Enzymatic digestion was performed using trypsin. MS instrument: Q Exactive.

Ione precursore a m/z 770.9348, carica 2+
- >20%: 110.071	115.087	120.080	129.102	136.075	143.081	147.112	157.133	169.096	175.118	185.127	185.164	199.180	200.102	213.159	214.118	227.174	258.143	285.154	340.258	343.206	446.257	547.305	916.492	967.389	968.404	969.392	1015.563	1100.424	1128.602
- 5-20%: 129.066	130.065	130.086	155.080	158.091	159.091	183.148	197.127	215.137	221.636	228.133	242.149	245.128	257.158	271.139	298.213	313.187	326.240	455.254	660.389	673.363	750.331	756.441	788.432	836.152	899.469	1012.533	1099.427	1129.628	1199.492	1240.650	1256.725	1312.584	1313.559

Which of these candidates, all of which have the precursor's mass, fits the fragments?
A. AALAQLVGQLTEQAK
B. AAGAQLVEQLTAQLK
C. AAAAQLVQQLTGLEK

The answer is AAAAQLVQQLTGLEK, option C.

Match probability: 99%
Fragment ions:
  147.112 y1
  446.257 y4
  547.305 y5
  660.389 y6
  916.492 y8
  1015.563 y9
  1256.725 y11
  143.081 b2
  214.118 b3
  285.154 b4
  129.102 y1-H2O
  130.086 y1-NH3
  258.143 y2-H2O
  899.469 y8-NH3
  115.087 a2
  257.158 a4
  271.139 internal AAQ
  313.187 internal AQL